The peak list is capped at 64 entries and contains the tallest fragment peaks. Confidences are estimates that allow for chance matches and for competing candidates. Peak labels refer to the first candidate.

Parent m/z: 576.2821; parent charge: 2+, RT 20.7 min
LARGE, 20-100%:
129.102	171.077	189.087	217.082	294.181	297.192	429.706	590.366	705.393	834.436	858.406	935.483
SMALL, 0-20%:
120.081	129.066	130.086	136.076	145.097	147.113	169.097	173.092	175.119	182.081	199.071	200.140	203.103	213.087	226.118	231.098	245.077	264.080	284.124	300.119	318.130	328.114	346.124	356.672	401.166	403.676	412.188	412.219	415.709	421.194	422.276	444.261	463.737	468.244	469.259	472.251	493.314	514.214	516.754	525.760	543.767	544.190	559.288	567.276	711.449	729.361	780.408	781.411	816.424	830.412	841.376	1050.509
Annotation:
m/z 147.113: y1 +K
m/z 294.181: y2 +F
m/z 422.276: y3 +K
m/z 493.314: y4 +A
m/z 590.366: y5 +P
m/z 705.393: y6 +D
m/z 834.436: y7 +E
m/z 935.483: y8 +T
m/z 468.244: y8(2+)
m/z 1050.509: y9 +D
m/z 525.760: y9(2+)
m/z 217.082: b2 +TD
m/z 318.130: b3 +T
m/z 129.102: y1-H2O
m/z 130.086: y1-NH3
m/z 816.424: y7-H2O
m/z 516.754: y9-H2O(2+)
m/z 199.071: b2-H2O
m/z 300.119: b3-H2O
m/z 544.190: b5-H2O
m/z 189.087: a2
m/z 567.276: p-H2O(2+)
m/z 169.097: PA internal
m/z 200.140: AK internal
m/z 203.103: TE-CO internal
m/z 213.087: DP internal
m/z 231.098: TE internal
m/z 245.077: ED internal
m/z 284.124: DPA internal
m/z 297.192: PAK internal
m/z 328.114: DTE-H2O internal
m/z 346.124: DTE internal
m/z 412.219: DPAK internal
m/z 444.261: PAKF internal
m/z 120.081: immonium F
Ranking:
* TDTEDPAKFK: 0.99
Elemental formula: C50H78N12O19; Calculated mass: 1150.5506 Da; Precursor error: -0.8 ppm; Explained intensity: 71%; Backbone bonds with an ion: 9 of 9; From protein: Retinol-binding protein 4 (RBP4, P02753); Residues: 96-105; Protein's organism: Homo sapiens; Measured neutral mass: 1150.550 Da; Residues whose order the peaks leave open: none

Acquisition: The sample was taken from Homo sapiens. Recorded for this sample: clinical group: histologically normal; time: fetal; material: gut; extract: basic reversed-phase peptide fractionation; method: basic reversed-phase fractionation, LTQ Orbitrap Elite; fraction: 06. Note that fragmentation was by HCD.